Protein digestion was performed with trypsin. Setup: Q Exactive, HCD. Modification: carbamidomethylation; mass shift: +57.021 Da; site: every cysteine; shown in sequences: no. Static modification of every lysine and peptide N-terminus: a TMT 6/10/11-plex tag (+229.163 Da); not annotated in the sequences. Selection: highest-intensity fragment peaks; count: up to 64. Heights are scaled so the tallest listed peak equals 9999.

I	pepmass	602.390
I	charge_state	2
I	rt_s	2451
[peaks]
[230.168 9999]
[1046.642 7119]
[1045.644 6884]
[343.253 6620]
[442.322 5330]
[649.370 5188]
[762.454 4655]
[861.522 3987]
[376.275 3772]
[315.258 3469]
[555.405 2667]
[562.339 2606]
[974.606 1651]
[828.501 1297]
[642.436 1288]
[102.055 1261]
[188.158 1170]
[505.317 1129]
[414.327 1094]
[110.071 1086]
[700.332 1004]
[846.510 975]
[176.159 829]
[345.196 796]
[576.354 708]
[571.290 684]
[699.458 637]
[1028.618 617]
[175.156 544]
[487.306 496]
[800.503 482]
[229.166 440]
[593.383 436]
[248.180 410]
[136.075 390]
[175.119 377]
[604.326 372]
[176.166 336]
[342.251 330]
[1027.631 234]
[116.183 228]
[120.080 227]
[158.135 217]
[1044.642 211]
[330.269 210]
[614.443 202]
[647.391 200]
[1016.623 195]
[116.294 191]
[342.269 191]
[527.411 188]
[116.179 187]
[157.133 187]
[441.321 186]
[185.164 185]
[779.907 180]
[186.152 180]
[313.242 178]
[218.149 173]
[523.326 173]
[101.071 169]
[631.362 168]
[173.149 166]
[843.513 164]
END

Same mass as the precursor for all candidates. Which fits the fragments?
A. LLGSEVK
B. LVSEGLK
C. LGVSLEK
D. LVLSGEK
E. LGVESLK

Option D: LVLSGEK. Matched b and y fragment ions: 4 for A, 6 for B, 6 for C, 12 for D and 4 for E.

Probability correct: 99%
Annotation: 102.055 is E immonium | 230.168 is intact tag | 315.258 is a1 | 343.253 is b1 | 376.275 is y1 | 414.327 is a2 | 442.322 is b2 | 487.306 is y2-H2O | 505.317 is y2 | 527.411 is a3 | 555.405 is b3 | 562.339 is y3 | 593.383 is prec-H2O++ | 614.443 is a4 | 631.362 is y4-H2O | 642.436 is b4 | 649.370 is y4 | 699.458 is b5 | 762.454 is y5 | 800.503 is a6 | 828.501 is b6 | 843.513 is y6-H2O | 861.522 is y6
Probable co-eluting peptide: DPEEIEKEEQAAAEK (4+), giving 571.290 is b3 | 576.354 is y3 | 647.391 is y4 | 700.332 is b4